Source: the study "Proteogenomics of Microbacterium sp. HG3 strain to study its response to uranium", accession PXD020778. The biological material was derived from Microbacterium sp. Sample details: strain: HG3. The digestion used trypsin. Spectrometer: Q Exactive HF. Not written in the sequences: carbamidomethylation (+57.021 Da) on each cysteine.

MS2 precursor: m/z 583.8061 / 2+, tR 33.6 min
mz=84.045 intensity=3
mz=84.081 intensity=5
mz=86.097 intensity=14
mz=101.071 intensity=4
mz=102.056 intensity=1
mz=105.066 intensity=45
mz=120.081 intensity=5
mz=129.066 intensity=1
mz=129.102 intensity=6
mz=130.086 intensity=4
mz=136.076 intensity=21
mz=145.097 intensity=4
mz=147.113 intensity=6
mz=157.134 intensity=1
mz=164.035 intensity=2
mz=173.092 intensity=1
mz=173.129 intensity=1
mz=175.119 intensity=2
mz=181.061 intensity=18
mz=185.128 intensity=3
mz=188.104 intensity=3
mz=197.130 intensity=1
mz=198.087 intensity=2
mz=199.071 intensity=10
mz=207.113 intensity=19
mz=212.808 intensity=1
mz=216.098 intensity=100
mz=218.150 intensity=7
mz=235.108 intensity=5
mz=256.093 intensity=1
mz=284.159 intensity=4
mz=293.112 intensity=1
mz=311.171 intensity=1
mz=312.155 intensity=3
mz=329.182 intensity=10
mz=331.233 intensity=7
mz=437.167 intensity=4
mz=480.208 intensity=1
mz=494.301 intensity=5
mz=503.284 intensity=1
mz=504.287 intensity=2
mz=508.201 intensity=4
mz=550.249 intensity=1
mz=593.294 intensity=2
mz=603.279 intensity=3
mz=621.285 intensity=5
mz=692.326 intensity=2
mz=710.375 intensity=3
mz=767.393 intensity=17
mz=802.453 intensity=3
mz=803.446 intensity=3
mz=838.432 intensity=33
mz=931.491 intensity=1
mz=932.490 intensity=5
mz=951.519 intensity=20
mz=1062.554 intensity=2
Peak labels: 147.113 y1 +K; 218.150 y2 +A; 331.233 y3 +L; 494.301 y4 +Y; 710.375 y6 +SE; 767.393 y7 +G; 838.432 y8 +A; 951.519 y9 +I; 216.098 b2 +SQ; 329.182 b3 +I; 129.102 y1-H2O; 130.086 y1-NH3; 1062.554 y10-NH3; 198.087 b2-H2O; 199.071 b2-NH3; 311.171 b3-H2O; 312.155 b3-NH3; 188.104 a2; 129.066 int(AG); 157.134 int(IA-CO); 185.128 int(IA); 293.112 int(EY); 437.167 int(GSEY); 84.045 imm(E-H2O); 84.081 imm(K-NH3); 86.097 imm(L/I); 101.071 imm(Q); 102.056 imm(E); 136.076 imm(Y)
Call: SQIAGSEYLAK
ID confidence: 99%
Alternative assignments: none close
Formula: C51H83N13O18
Explained intensity: 68%
Backbone bonds with an ion: 8 of 10
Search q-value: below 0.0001
Precursor neutral mass: 1165.598 Da